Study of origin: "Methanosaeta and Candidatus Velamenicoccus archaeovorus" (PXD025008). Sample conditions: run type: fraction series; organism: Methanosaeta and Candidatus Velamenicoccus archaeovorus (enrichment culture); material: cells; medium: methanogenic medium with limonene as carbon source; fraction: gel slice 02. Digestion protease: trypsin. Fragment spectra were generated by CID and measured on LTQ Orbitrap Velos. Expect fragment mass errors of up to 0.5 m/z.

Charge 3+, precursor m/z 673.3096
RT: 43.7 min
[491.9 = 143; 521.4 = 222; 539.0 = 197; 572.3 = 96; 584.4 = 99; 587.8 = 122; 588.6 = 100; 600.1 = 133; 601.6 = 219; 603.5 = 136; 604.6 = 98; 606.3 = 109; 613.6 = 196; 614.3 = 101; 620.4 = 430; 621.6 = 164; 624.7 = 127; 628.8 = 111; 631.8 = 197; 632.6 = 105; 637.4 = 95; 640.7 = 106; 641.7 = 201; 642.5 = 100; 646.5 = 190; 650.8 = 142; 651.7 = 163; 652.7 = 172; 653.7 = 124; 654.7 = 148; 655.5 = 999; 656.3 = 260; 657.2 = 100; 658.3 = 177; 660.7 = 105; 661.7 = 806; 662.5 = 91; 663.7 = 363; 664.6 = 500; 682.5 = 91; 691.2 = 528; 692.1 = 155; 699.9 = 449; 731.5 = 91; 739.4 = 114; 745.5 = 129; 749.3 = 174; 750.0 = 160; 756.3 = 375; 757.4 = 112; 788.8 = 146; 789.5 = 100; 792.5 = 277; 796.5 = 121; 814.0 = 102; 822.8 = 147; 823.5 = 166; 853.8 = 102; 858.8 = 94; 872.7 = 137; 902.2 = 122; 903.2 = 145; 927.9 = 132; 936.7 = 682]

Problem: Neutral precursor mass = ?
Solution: 2016.907 Da, the result of (m/z minus 1.00728) times 3.

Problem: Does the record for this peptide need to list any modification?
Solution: Yes. Modification list: oxidation on M14.

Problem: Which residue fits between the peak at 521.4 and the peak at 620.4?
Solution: Taking the difference yields 99.0, in agreement with valine (V), residue mass 99.1.

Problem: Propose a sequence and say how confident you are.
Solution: EHFDINPEDETAVM(+15.99)VQK
Estimated probability: 99%
Lower-ranked matches: -

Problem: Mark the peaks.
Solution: b_11-H2O++ = 655.5, b_16++ = 936.7, b_11++ = 664.6, b_12++ = 699.9, y_5 = 620.4, b_6 = 756.3, y_7 = 792.5, y_4 = 521.4, y_11++ = 631.8, b_13++ = 749.3, b_14++ = 822.8, b_8++ = 491.9, b_15++ = 872.7, y_13++ = 745.5, b_6 M+1 = 757.4

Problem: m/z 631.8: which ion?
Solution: The peak at m/z 631.8 belongs to y_11++, i.e. the last 11 residues (PEDETAVMVQK), charge 2+.